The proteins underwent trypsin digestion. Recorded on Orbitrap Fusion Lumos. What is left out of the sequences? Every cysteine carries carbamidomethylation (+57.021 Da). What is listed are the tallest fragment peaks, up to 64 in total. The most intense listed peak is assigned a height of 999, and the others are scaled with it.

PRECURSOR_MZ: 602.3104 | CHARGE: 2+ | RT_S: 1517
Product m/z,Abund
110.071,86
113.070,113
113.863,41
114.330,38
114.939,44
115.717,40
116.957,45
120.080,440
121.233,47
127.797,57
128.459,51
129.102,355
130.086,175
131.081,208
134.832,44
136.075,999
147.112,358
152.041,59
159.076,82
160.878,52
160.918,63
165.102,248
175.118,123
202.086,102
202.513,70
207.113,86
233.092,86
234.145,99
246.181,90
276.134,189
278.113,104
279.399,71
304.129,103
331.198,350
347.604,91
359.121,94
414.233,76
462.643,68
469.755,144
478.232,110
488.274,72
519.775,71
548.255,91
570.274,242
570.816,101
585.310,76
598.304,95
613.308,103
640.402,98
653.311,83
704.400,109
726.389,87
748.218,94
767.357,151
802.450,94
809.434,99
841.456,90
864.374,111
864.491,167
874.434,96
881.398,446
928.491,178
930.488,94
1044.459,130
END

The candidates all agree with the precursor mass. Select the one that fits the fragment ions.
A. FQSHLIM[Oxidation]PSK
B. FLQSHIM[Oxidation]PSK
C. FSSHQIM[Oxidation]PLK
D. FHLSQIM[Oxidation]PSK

Best fit: A
How many b and y ions match? 10 for A, 6 for B, 1 for C and 6 for D.

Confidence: 99%
Assigned peaks: imm(H) (110.071) | imm(F) (120.080) | y1-H2O (129.102) | y1-NH3 (130.086) | y1 (147.112) | y2 (234.145) | b2 (276.134) | y3 (331.198) | y4-CH4SO (414.233) | y4 (478.232) | y9-H2O²⁺ (519.775) | a5 (585.310) | b5 (613.308) | y6-CH4SO (640.402) | y6 (704.400) | b6 (726.389) | b7-CH4SO (809.434) | y7 (841.456) | y8-CH4SO (864.491) | y8 (928.491)